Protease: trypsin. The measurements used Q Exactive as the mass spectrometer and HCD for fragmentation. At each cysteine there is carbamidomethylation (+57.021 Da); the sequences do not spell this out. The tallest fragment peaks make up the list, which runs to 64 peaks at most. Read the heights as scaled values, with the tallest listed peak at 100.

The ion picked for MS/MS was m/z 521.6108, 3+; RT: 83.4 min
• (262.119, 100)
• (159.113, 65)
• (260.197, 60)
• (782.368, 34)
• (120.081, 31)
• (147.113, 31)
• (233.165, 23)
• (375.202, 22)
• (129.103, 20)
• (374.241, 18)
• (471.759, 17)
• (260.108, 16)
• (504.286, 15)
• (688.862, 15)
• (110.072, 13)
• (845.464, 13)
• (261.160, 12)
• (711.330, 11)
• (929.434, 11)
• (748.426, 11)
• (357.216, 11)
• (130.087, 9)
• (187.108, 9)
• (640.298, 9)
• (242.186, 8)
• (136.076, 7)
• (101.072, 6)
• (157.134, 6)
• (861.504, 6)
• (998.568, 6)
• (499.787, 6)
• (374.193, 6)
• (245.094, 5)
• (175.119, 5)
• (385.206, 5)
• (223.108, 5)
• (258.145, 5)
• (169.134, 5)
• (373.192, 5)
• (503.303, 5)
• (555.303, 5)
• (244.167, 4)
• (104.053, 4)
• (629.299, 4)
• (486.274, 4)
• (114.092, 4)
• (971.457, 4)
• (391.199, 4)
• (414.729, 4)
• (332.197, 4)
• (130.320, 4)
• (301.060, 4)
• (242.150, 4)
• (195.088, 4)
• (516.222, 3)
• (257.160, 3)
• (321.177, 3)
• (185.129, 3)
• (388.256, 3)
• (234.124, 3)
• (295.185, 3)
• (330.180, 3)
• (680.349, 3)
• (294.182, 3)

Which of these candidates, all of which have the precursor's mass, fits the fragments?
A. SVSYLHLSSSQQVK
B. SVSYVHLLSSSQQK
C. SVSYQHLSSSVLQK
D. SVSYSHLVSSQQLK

C
The number of matched b and y ions is 4 for A, 3 for B, 9 for C and 5 for D.

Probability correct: 99%
Ions assigned:
147.113  y1
388.256  y3
244.167  y4++
748.426  y7
861.504  y8
998.568  y9
499.787  y9++
688.862  y12++
187.108  b2
129.103  y1-H2O
130.087  y1-NH3
257.160  y2-H2O
258.145  y2-NH3
555.303  y10-NH3++
680.349  y12-NH3++
971.457  b9-H2O
159.113  a2
516.222  internal SYQH
101.072  immonium Q
110.072  immonium H
136.076  immonium Y
Probably mixed in: IFAAGFDSSK (2+, m/z 521.76): b2 261.160, y3 321.177, b3 332.197, y6 640.298, y7 711.330, y8 782.368, y9 929.434